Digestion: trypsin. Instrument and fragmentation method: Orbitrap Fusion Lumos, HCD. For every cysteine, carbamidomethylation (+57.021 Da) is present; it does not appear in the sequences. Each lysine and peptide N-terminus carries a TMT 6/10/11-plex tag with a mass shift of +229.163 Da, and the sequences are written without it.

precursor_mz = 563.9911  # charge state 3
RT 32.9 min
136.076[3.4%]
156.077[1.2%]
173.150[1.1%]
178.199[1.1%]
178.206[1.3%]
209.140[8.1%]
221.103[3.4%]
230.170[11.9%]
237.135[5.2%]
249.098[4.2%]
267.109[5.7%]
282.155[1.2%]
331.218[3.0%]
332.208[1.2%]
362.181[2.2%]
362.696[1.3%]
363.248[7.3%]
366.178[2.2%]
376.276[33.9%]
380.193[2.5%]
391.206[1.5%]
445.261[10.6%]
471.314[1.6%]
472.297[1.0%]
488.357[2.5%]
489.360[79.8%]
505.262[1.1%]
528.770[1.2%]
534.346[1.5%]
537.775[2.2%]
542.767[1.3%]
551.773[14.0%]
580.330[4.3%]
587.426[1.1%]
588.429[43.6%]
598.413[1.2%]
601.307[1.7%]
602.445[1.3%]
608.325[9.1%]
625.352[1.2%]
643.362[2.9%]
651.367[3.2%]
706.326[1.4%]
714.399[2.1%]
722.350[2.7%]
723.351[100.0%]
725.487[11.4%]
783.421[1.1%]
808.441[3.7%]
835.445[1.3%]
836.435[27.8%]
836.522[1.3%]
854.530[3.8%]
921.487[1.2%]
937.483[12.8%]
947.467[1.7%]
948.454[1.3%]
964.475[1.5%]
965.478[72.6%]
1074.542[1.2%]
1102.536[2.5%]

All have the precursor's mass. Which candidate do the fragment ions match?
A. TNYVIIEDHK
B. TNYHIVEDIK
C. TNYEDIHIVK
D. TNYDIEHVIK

TNYDIEHVIK, labeled D.

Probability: 99%
Fragment annotation: 376.276 = y1; 489.360 = y2; 588.429 = y3; 725.487 = y4; 363.248 = y4^2+; 854.530 = y5; 331.218 = b1; 445.261 = b2; 608.325 = b3; 723.351 = b4; 836.435 = b5; 965.478 = b6; 1102.536 = b7; 551.773 = b7^2+; 601.307 = b8^2+; 836.522 = y5-18; 706.326 = b4-17; 947.467 = b6-18; 948.454 = b6-17; 542.767 = b7-18^2+; 580.330 = a3; 808.441 = a5; 937.483 = a6; 1074.542 = a7; 209.140 = internal HV-28; 237.135 = internal HV; 249.098 = internal EH-18; 267.109 = internal EH; 362.181 = internal IEH-18; 366.178 = internal EHV; 380.193 = internal IEH; 136.076 = imm(Y); 230.170 = whole tag